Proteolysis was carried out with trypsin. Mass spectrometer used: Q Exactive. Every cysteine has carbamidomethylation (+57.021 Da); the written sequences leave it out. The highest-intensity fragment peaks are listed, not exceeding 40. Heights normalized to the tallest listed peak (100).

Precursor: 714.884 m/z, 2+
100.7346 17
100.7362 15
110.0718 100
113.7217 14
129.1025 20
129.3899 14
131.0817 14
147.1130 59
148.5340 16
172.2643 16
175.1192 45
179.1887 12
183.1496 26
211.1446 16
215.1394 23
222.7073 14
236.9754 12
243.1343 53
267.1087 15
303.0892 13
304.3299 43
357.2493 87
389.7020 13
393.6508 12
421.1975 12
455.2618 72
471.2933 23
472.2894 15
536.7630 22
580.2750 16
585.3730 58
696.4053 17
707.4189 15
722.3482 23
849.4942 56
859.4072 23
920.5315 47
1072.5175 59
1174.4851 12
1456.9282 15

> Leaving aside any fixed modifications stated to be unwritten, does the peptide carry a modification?
No.

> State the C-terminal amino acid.
It is lysine (K).

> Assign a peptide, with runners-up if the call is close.
1. LEEHAAAHVNPLK (confidence 99%)

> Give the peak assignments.
110.0718 = imm(H), 129.1025 = y1-H2O, 147.1130 = y1, 183.1496 = int PL-CO, 211.1446 = int PL, 215.1394 = a2, 243.1343 = b2, 267.1087 = int EH, 357.2493 = y3, 421.1975 = b8-H2O²⁺, 471.2933 = y4, 536.7630 = b10²⁺, 580.2750 = b5, 707.4189 = y6, 722.3482 = b7, 849.4942 = y8, 859.4072 = b8, 920.5315 = y9, 1072.5175 = b10